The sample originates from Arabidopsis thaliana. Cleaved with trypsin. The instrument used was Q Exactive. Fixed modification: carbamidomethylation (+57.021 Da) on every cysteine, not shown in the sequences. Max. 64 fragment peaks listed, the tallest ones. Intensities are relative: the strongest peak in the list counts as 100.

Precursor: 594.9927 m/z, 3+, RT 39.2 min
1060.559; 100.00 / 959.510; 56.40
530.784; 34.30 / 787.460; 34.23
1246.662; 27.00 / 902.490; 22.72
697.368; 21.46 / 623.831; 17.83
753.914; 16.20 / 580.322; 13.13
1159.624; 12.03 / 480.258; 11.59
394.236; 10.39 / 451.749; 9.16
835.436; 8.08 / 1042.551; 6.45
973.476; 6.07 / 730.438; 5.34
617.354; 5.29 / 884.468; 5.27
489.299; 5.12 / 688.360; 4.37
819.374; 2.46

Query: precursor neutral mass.
1781.956 Da, obtained as 3 × (m/z − 1.00728).

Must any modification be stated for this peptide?
Yes, namely deamidation on N9.

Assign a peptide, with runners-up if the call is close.
LYLFSVTGN[+0.9840]GLQWKR (high)

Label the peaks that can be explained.
y6++ 394.24
y7++ 451.75
y8++ 480.26
y3 489.30
y9++ 530.78
y10++ 580.32
y4 617.35
y11++ 623.83
y12-H2O++ 688.36
y12++ 697.37
y5 730.44
y13++ 753.91
y6 787.46
y14++ 835.44
y7 902.49
y8 959.51
y9-H2O 1042.55
y9 1060.56
y10 1159.62
y11 1246.66

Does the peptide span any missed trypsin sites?
missed=1; after K14.

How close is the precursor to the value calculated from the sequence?
The deviation from the calculated m/z of 594.9894 is +5.5 ppm.